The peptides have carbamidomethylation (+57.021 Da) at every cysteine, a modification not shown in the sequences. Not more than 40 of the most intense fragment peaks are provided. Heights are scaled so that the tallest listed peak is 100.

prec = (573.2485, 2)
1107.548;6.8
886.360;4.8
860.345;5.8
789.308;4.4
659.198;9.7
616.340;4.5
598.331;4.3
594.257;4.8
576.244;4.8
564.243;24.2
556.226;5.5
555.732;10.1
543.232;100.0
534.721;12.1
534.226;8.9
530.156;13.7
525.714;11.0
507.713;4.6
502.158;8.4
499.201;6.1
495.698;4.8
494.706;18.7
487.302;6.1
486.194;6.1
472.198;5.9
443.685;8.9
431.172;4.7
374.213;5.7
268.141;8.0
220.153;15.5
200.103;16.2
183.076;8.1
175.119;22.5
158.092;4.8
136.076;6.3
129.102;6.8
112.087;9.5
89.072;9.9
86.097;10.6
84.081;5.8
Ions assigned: 175.119 = y1 +R | 374.213 = y3 +AQ | 487.302 = y4 +I | 616.340 = y5 +E | 200.103 = b2 +AQ | 530.156 = b4 +YE[Cation:Ca] | 659.198 = b5 +E | 158.092 = y1-NH3 | 598.331 = y5-H2O | 183.076 = b2-NH3 | 502.158 = a4 | 564.243 = parent-H2O(2+) | 86.097 = imm. L/I | 112.087 = imm. R-NH3 | 136.076 = imm. Y
Ranked matches:
* AQYEEIAQR with a calcium ion in place of two protons (+37.947 Da) (unlocalised) (very likely)

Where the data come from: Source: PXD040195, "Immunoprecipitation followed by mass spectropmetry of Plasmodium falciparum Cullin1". Sample organism: Plasmodium falciparum 3D7. Sample conditions: material: parasite lysate (asexual erythrocytic stages); genotype: PfCullin-1 GFP knock-in; treatment: GFP-Trap immunoprecipitation; time: asynchronous culture; medium: RPMI 1640-albumax with human erythrocytes; extract: GFP-Trap eluate, in-gel tryptic digest. Digestion: trypsin. Instrument: Q Exactive HF (fragmentation by HCD).